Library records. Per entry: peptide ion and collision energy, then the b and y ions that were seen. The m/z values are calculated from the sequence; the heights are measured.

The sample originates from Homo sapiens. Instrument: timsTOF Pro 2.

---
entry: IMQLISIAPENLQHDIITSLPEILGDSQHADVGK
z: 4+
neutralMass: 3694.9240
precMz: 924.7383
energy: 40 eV
mz_array: [303.203,373.190,421.212,486.274,489.267,563.778,599.359,686.391,733.368,754.384,799.475,841.416,883.950,940.492,956.443,1013.465,1054.547,1126.549,1239.633,1368.675]
intensity_array: [0.42,0.37,1.00,0.64,0.30,0.24,0.33,0.18,0.46,0.43,0.39,0.30,0.32,0.34,0.27,0.37,0.07,0.25,0.10,0.07]
ann: ["y3","b3","y8(2+)","b4","y5","y11(2+)","b5","b6","y14(2+)","y7","b7","y8","y17(2+)","y18(2+)","y9","y10","y20(2+)","y11","y12","y13"]

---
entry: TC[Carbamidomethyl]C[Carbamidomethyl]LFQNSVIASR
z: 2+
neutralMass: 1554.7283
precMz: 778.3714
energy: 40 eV
mz_array: [262.086,446.272,535.200,682.269,746.416,810.327,874.474,1011.402,1021.543]
intensity_array: [1.00,0.55,0.54,0.24,0.51,0.35,0.20,0.48,0.61]
ann: ["b2","y4","b4","b5","y7","b6","y8","b8","y9"]

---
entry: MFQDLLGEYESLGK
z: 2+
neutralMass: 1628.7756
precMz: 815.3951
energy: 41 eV
mz_array: [204.134,279.116,317.218,522.202,533.293,635.286,696.356,882.420,934.434,995.504,1108.589,1223.615]
intensity_array: [1.00,0.39,0.32,0.41,0.41,0.26,0.49,0.37,0.33,0.40,0.38,0.36]
ann: ["y2","b2","y3","b4","y5","b5","y6","y8","b8","y9","y10","y11"]